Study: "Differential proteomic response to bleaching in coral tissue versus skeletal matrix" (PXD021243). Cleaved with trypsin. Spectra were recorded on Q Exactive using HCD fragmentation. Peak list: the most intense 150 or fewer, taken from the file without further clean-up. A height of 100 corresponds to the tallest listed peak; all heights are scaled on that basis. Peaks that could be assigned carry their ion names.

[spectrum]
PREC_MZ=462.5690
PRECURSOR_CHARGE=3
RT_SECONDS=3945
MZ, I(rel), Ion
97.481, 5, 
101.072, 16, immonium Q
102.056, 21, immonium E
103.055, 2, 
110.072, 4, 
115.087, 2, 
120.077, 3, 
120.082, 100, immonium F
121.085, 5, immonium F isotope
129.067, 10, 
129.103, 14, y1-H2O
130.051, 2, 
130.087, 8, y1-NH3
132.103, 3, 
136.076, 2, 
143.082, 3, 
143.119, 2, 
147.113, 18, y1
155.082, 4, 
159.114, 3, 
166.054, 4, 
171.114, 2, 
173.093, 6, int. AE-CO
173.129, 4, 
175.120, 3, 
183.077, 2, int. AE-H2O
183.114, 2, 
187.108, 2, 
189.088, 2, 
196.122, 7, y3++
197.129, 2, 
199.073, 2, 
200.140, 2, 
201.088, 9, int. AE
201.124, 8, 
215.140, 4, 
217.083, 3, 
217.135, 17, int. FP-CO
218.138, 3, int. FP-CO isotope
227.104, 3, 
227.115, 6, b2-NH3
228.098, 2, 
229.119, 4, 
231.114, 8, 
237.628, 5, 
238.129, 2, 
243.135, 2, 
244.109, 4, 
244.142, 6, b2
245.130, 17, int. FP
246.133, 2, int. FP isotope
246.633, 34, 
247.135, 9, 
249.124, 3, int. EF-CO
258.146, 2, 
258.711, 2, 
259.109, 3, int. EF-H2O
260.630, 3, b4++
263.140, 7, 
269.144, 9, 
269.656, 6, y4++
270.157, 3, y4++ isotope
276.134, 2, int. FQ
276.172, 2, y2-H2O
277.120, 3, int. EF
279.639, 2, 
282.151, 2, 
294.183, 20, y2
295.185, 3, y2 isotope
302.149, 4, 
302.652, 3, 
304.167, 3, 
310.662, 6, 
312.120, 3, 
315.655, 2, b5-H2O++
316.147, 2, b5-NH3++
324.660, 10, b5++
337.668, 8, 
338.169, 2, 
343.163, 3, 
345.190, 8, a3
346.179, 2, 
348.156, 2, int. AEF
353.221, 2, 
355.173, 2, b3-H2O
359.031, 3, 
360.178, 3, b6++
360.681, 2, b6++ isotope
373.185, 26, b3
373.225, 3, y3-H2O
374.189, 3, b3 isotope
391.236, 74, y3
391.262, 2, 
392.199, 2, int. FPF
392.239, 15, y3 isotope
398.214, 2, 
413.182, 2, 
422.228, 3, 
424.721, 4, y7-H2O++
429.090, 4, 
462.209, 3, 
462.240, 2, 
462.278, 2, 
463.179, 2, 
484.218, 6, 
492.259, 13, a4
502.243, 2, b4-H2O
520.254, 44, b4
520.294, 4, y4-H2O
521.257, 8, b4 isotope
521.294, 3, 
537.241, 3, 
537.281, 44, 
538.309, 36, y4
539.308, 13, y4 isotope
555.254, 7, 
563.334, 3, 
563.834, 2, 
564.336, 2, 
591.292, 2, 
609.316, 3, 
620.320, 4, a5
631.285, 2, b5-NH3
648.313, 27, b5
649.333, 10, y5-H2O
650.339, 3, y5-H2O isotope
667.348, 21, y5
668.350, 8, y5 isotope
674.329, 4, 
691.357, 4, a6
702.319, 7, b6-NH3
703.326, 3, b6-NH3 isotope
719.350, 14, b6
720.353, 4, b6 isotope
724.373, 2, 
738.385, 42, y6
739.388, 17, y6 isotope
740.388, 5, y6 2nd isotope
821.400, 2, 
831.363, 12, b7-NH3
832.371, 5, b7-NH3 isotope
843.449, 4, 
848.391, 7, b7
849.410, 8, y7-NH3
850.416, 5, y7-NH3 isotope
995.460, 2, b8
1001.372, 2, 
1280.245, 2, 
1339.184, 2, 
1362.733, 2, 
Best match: SREFQAEFPFK (confident)
Mods: none; Precursor mass error: +5.5 ppm; Intensity explained: 70%; Precursor neutral mass: 1384.685 Da; Order not fixed by the main ion series: S1-R2